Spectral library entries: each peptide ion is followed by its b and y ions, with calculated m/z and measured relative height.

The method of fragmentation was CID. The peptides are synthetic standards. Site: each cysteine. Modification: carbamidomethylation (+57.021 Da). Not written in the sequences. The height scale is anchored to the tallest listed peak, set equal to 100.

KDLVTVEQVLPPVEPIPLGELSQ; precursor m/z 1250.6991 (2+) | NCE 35
357.21	1	b_3
456.28	1	b_4
476.24	1	y_4
533.26	1	y_5
557.33	1	b_5
646.34	1	y_6
656.40	3	b_6
743.39	8	y_7
774.44	1	b_14²⁺
785.44	1	b_7
856.48	1	y_8
879.51	1	b_16²⁺
913.50	2	b_8
953.53	5	y_9
984.57	1	b_18²⁺
1012.57	11	b_9
1077.61	3	b_20²⁺
1082.57	9	y_10
1125.65	89	b_10
1134.15	3	b_21²⁺
1177.66	16	b_22²⁺
1181.64	2	y_11
1222.70	10	b_11
1278.69	3	y_12
1319.76	1	b_12
1375.75	100	y_13
1418.83	12	b_13
1488.83	11	y_14
1547.87	7	b_14
1587.90	1	y_15
1644.92	1	b_15
1715.96	1	y_16
1758.00	9	b_16
1845.00	1	y_17
1855.06	1	b_17
1944.07	1	y_18
1968.14	1	b_18

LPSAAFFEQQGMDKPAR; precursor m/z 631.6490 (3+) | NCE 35
211.14	6	b_2
236.16	4	y_4²⁺
246.16	1	y_2
298.18	2	b_3
343.21	9	y_3
359.19	2	y_6²⁺
369.21	4	b_4
387.70	4	y_7²⁺
440.25	6	b_5
451.73	2	y_8²⁺
471.30	12	y_4
515.76	9	y_9²⁺
580.28	11	y_10²⁺
586.33	5	y_5
653.81	48	y_11²⁺
717.37	3	y_6
727.35	100	y_12²⁺
734.39	3	b_7
762.87	83	y_13²⁺
774.39	13	y_7
775.87	3	b_14²⁺
798.39	49	y_14²⁺
824.40	1	b_15²⁺
859.91	1	b_16²⁺
863.43	3	b_8
890.43	63	y_16²⁺
902.45	3	y_8
991.49	1	b_9
1030.51	1	y_9
1119.55	1	b_10
1159.55	1	y_10
1176.57	1	b_11
1306.62	1	y_11
1307.61	1	b_12
1422.64	3	b_13
1453.69	1	y_12
1550.73	1	b_14
1595.76	1	y_14

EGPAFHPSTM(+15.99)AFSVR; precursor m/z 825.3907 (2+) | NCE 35
274.19	1	y_2
284.12	1	b_3
355.16	1	b_4
361.22	2	y_3
412.19	1	b_8²⁺
414.21	1	y_7²⁺
462.71	1	b_9²⁺
502.23	5	b_5
506.25	2	y_9²⁺
508.29	2	y_4
536.23	1	b_10²⁺
574.78	13	y_10²⁺
579.32	3	y_5
639.29	52	b_6
645.28	1	b_12²⁺
648.31	5	y_11²⁺
683.83	1	y_12²⁺
688.80	1	b_13²⁺
726.36	2	y_6
732.36	20	y_13²⁺
736.34	2	b_7
738.33	1	b_14²⁺
760.87	21	y_14²⁺
827.41	1	y_7
914.44	5	y_8
924.42	2	b_9
1011.49	100	y_9
1071.46	1	b_10
1142.49	1	b_11
1148.55	35	y_10
1289.56	2	b_12
1295.62	3	y_11
1366.66	1	y_12
1376.59	1	b_13
1475.66	2	b_14

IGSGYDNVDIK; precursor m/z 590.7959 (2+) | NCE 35
171.11	2	b_2
258.14	6	b_3
260.20	62	y_2
294.67	2	y_5²⁺
315.17	4	b_4
352.18	1	y_6²⁺
375.22	24	y_3
433.72	9	y_7²⁺
462.23	8	y_8²⁺
474.29	10	y_4
478.23	15	b_5
505.74	66	y_9²⁺
534.25	19	y_10²⁺
703.36	55	y_6
707.30	3	b_7
806.37	8	b_8
866.43	38	y_7
921.39	100	b_9
923.45	38	y_8
1010.48	44	y_9
1034.48	16	b_10
1067.50	43	y_10

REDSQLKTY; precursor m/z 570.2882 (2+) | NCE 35
182.08	5	y_1
283.13	24	y_2
286.15	2	b_2
308.64	1	b_5²⁺
326.69	1	y_5²⁺
365.18	1	b_6²⁺
370.20	1	y_6²⁺
401.18	23	b_3
411.22	12	y_3
427.72	1	y_7²⁺
429.23	5	b_7²⁺
479.75	100	b_8²⁺
492.24	1	y_8²⁺
524.31	3	y_4
616.27	25	b_5
652.37	1	y_5
729.35	97	b_6
739.40	11	y_6
854.43	1	y_7
857.45	100	b_7
958.50	1	b_8
983.47	1	y_8

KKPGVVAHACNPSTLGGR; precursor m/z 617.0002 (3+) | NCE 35
175.12	1	y_1
206.14	1	b_4²⁺
232.14	1	y_2
252.15	1	y_5²⁺
257.20	2	b_2
289.16	1	y_3
305.21	1	b_6²⁺
340.73	1	b_7²⁺
344.19	1	y_7²⁺
354.25	1	b_3
401.21	1	y_8²⁺
402.25	1	y_4
409.26	2	b_8²⁺
411.27	1	b_4
444.77	2	b_9²⁺
481.23	1	y_9²⁺
503.29	1	y_5
510.34	1	b_5
516.75	1	y_10²⁺
581.81	6	b_11²⁺
585.28	6	y_11²⁺
590.33	3	y_6
609.41	2	b_6
620.80	1	y_12²⁺
630.34	1	b_12²⁺
670.33	2	y_13²⁺
680.45	1	b_7
687.38	4	y_7
719.86	1	y_14²⁺
724.38	1	b_14²⁺
748.38	2	y_15²⁺
780.92	1	b_15²⁺
796.90	100	y_16²⁺
801.42	2	y_8
809.43	1	b_16²⁺
817.50	1	b_8
837.94	1	b_17²⁺
860.95	10	y_17²⁺
961.45	3	y_9
1032.49	2	y_10
1048.57	1	b_10
1162.61	1	b_11
1169.55	1	y_11
1240.59	1	y_12
1339.65	1	y_13

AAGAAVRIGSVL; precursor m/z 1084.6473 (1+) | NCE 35
342.18	12	b_5
441.25	16	b_6
597.35	42	b_7
644.41	8	y_6
710.43	13	b_8
743.48	10	y_7
767.45	10	b_9
814.51	4	y_8
854.48	24	b_10
885.55	16	y_9
942.57	31	y_10
953.55	100	b_11
1013.61	6	y_11

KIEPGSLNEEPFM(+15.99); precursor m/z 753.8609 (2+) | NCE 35
242.19	1	b_2
313.12	8	y_2
371.23	35	b_3
410.17	58	y_3
420.23	1	b_8²⁺
468.28	1	b_4
525.30	1	b_5
539.22	8	y_4
549.28	1	b_10²⁺
597.80	1	b_11²⁺
612.34	6	b_6
668.26	3	y_5
671.34	6	b_12²⁺
725.42	22	b_7
782.30	16	y_6
839.46	7	b_8
895.39	7	y_7
968.50	15	b_9
982.42	2	y_8
1039.44	1	y_9
1097.55	87	b_10
1136.49	100	y_10
1194.60	2	b_11
1265.54	9	y_11
1341.67	12	b_12
1378.62	1	y_12

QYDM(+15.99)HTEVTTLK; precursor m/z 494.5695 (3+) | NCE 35
147.11	2	y_1
181.13	1	y_3²⁺
260.20	1	y_2
281.18	3	y_5²⁺
292.13	3	b_2
346.13	1	b_5²⁺
361.24	4	y_3
396.23	14	y_7²⁺
396.65	14	b_6²⁺
407.16	8	b_3
462.29	29	y_4
464.76	26	y_8²⁺
538.28	61	y_9²⁺
554.19	1	b_4
561.23	25	b_9²⁺
561.36	25	y_5
595.79	100	y_10²⁺
668.30	2	b_11²⁺
677.32	11	y_11²⁺
690.40	10	y_6
691.25	6	b_5
791.45	7	y_7
792.30	2	b_6
921.34	1	b_7
928.51	1	y_8
1020.41	1	b_8
1121.46	1	b_9